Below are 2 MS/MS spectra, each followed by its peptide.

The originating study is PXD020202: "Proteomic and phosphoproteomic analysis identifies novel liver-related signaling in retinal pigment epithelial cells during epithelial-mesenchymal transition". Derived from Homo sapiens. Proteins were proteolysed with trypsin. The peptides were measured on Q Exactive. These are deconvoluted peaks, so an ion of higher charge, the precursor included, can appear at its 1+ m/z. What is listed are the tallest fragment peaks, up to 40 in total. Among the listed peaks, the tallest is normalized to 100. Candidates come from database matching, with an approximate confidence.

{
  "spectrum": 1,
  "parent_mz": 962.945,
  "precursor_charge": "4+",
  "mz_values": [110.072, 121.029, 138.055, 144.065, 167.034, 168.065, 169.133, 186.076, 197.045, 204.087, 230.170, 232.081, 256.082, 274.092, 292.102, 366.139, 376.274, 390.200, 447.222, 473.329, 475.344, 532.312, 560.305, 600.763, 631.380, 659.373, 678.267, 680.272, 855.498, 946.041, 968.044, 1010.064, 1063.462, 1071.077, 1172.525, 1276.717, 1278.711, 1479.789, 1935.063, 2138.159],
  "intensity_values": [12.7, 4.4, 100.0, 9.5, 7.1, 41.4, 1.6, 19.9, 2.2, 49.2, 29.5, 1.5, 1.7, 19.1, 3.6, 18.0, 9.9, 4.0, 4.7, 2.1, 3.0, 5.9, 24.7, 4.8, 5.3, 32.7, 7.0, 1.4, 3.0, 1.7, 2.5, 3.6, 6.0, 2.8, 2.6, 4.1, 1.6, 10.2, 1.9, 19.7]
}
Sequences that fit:
  [TMT6plex]-C[Carbamidomethyl]GLVPVLAENYN[Glycan:HexNAc4Hex5NeuAc1]K[TMT6plex] - probable
Mods: a TMT 6/10/11-plex tag on the N-terminus, carbamidomethylation on C1, an N-glycan of composition HexNAc4Hex5NeuAc1 on N12 and a TMT 6/10/11-plex tag on K13
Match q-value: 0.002
Taxon: Homo sapiens
Observed mass: 3847.751 Da
Fragment matches: 138.055 is ox HexNAc fragment, 144.065 is ox HexNAc fragment, 168.065 is ox HexNAc-2H2O, 186.076 is ox HexNAc-H2O, 204.087 is ox HexNAc, 230.170 is intact tag, 274.092 is ox NeuAc-H2O, 292.102 is ox NeuAc, 366.139 is ox HexHexNAc, 376.274 is y1, 390.200 is b1, 447.222 is b2, 532.312 is a3, 560.305 is b3, 631.380 is a4, 659.373 is b4, 855.498 is b6, 968.044 is Y0 2+, 1276.717 is y9, 1935.063 is Y0, 2138.159 is Y1

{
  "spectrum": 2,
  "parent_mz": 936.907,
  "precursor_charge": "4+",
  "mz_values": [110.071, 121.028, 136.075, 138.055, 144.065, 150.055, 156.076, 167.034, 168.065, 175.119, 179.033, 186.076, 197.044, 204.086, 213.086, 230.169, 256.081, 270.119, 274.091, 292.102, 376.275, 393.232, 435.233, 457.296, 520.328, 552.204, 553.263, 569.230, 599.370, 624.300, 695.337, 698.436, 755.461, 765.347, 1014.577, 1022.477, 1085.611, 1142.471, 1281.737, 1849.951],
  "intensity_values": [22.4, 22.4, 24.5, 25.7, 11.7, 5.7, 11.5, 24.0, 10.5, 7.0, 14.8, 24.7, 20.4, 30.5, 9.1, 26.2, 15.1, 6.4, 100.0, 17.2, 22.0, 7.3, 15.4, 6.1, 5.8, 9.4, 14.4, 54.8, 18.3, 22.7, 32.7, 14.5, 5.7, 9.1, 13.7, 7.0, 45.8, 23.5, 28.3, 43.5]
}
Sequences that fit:
  [TMT6plex]-VQAAVGTSAAPVPSDNH, carrying O-linked sugar of composition HexNAc2Hex2NeuAc4 (+1894.646 Da) at an undetermined site - probable
Observed mass: 3743.599 Da
Fragment matches: 110.071 is Imm-H, 138.055 is ox HexNAc fragment, 144.065 is ox HexNAc fragment, 156.076 is y1, 168.065 is ox HexNAc-2H2O, 186.076 is ox HexNAc-H2O, 204.086 is ox HexNAc, 230.169 is intact tag, 270.119 is y2, 274.091 is ox NeuAc-H2O, 292.102 is ox NeuAc, 457.296 is b2, 552.204 is y5-NH3, 569.230 is y5, 599.370 is b4, 698.436 is b5, 755.461 is b6, 765.347 is y7, 1014.577 is b9, 1085.611 is b10, 1281.737 is b12, 1849.951 is Y0